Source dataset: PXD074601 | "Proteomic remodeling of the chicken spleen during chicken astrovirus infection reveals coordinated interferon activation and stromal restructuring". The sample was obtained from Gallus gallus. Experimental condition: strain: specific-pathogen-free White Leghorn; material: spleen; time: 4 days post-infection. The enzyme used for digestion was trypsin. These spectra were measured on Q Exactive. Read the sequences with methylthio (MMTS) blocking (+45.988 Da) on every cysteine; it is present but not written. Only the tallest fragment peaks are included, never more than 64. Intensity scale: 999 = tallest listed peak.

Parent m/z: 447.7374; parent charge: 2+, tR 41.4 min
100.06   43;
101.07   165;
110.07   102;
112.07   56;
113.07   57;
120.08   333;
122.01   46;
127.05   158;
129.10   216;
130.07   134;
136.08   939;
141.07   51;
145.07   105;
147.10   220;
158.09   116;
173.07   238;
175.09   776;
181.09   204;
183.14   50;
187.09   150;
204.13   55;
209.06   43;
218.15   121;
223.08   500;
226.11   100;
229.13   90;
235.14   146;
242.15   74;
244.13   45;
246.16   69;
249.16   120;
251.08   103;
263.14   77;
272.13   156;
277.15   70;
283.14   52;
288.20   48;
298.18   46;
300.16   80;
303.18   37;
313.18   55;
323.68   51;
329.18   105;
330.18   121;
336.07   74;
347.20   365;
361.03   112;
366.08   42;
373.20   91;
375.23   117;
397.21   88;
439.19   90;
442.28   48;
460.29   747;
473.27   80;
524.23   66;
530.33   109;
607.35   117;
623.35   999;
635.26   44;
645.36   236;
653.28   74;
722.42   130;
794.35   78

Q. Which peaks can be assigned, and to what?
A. 623.35 is y5, 136.08 is immonium Y, 460.29 is y4, 347.20 is y3, 722.42 is y6, 330.18 is y3-NH3, 229.13 is y2-NH3, 246.16 is y2, 442.28 is y4-H2O, 244.13 is a3, 303.18 is y5-H2O++

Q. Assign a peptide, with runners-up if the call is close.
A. GDVYLTAR, probability 99%

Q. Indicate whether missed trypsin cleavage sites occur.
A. None were missed.

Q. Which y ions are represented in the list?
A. y2, y3, y4, y5 and y6.